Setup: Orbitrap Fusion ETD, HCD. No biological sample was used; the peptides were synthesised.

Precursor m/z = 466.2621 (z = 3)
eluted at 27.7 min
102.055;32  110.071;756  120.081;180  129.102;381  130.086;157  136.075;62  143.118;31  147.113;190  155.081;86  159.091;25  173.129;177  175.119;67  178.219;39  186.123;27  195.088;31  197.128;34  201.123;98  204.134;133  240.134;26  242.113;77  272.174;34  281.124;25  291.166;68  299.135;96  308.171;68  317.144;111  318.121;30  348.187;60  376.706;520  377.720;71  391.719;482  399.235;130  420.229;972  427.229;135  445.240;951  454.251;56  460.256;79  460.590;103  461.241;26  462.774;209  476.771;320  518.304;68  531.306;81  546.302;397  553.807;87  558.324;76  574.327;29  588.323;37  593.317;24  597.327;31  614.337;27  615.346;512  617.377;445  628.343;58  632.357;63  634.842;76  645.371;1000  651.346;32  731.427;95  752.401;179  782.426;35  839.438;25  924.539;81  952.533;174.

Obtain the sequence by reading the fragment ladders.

Precursor m/z = 466.2621, charge = 3+, neutral mass = 1395.764 Da.

The y series goes from the C-terminus, and its starting value is water plus a proton (19.018):
y1 147.113: +128.095 = K
y2 204.134: +57.021 = G
y3 291.166: +87.032 = S
y4 348.187: +57.021 = G
y5 445.240: +97.053 = P
y6 558.324: +113.084 = L/I
y7 615.346: +57.022 = G
y8 752.401: +137.055 = H
Final y -> MH+: 644.37 = an unresolved gap

For the b series, read from the N-terminus and start from a proton (1.007):
b ion 399.235: +398.228 = an unresolved gap
b ion 546.302: +147.067 = F
b ion 645.371: +99.069 = V
b ion 782.426: +137.055 = H
b ion 952.533: +170.107 = a mass that would fit A + V, or G + L/I

The steps fix <gap 398.228>FVHGLPGSGK, where a mass stands for residues that they leave open. Any L could be I.

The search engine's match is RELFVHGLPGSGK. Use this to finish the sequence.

398.228: REL, 398.228 by calculation
The peptide's calculated mass is 1395.762 Da.

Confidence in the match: 0.99
Annotation: 147.113 is y1 | 204.134 is y2 | 291.166 is y3 | 348.187 is y4 | 445.240 is y5 | 558.324 is y6 | 615.346 is y7 | 752.401 is y8 | 376.706 is y8²⁺ | 399.235 is b3 | 546.302 is b4 | 645.371 is b5 | 782.426 is b6 | 391.719 is b6²⁺ | 420.229 is b7²⁺ | 952.533 is b8 | 476.771 is b8²⁺ | 553.807 is b10²⁺ | 597.327 is b11²⁺ | 129.102 is y1-H2O | 130.086 is y1-NH3 | 186.123 is y2-H2O | 427.229 is y5-H2O | 628.343 is b5-NH3 | 588.323 is b11-H2O²⁺ | 518.304 is a4 | 617.377 is a5 | 924.539 is a8 | 460.256 is prec-H2O³⁺ | 460.590 is prec-NH3³⁺ | 155.081 is int PG | 195.088 is int HG | 242.113 is int PGS | 299.135 is int PGSG | 308.171 is int HGL | 102.055 is immonium E | 110.071 is immonium H | 120.081 is immonium F